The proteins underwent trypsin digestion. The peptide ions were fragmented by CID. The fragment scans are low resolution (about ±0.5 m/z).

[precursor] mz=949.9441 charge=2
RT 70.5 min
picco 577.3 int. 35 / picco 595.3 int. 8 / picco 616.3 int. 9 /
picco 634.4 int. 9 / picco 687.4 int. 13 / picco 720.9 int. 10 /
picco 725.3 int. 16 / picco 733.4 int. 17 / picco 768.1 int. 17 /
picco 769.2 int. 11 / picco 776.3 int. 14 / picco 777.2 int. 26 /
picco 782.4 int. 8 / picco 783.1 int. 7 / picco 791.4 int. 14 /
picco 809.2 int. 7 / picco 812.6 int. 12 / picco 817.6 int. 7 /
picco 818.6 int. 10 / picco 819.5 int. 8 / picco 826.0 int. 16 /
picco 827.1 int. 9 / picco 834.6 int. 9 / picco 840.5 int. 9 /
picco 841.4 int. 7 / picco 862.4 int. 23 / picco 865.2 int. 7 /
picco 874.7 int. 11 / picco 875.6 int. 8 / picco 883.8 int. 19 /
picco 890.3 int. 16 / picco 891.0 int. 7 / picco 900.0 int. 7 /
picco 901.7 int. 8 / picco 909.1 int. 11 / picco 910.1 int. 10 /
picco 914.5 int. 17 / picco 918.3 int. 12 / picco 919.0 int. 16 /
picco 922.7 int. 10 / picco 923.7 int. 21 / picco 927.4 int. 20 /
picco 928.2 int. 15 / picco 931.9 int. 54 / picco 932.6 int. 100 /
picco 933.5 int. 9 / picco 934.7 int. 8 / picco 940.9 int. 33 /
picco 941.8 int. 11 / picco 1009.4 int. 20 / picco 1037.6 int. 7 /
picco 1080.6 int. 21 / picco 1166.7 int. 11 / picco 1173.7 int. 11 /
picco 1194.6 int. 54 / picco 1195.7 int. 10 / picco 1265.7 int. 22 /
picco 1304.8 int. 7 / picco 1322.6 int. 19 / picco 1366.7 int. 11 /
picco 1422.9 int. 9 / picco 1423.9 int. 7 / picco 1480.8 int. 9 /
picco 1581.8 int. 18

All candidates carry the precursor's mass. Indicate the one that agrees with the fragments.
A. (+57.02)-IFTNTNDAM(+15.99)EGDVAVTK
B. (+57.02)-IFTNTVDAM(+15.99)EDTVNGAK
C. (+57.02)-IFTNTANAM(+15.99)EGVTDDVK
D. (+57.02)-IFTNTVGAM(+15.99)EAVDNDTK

(C)
b and y ions that find a matching peak: 9 for A, 11 for B, 19 for C and 11 for D.

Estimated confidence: 85%
Fragment matches:
ion	m/z
y11	1194.6
y5	577.3
precursor-H2O^2	940.9
y8	862.4
y12	1265.7
y10	1080.6
y9	1009.4
b12	1322.6
y15	1581.8
y7	733.4
b8	890.3
a7 or y15^2	791.4
b6-H2O	687.4
y13	1366.7
b10	1166.7
y11 M+1	1195.7
b5-H2O	616.3
y14	1480.8
b5	634.4
y15-H2O^2	782.4
b9	1037.6
y16^2	865.2
b12-H2O	1304.8